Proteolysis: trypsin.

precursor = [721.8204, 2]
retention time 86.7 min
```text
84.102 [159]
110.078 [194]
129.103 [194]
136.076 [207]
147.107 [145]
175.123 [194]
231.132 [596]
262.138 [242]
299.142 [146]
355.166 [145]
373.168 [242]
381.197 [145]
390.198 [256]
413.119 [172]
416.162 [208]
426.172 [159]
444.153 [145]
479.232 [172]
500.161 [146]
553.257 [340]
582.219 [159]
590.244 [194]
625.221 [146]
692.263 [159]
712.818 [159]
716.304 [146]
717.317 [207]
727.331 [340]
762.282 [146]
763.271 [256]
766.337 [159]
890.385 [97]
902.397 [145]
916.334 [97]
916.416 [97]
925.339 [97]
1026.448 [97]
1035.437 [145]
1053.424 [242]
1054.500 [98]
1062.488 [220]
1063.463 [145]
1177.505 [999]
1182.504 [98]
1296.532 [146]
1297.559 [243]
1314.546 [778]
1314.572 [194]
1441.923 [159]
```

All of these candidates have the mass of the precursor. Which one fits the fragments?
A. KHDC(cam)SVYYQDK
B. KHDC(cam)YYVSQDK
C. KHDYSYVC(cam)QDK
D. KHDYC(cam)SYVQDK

A

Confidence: 99%
Peaks accounted for: 262.138 is y2, 390.198 is y3, 553.257 is y4, 1177.505 is y9, 1314.546 is y10, 727.331 is b6, 890.385 is b7, 1296.532 is b10, 129.103 is y1-H2O, 373.168 is y3-NH3, 1035.437 is b8-H2O, 712.818 is prec-H2O++, 136.076 is Imm-Y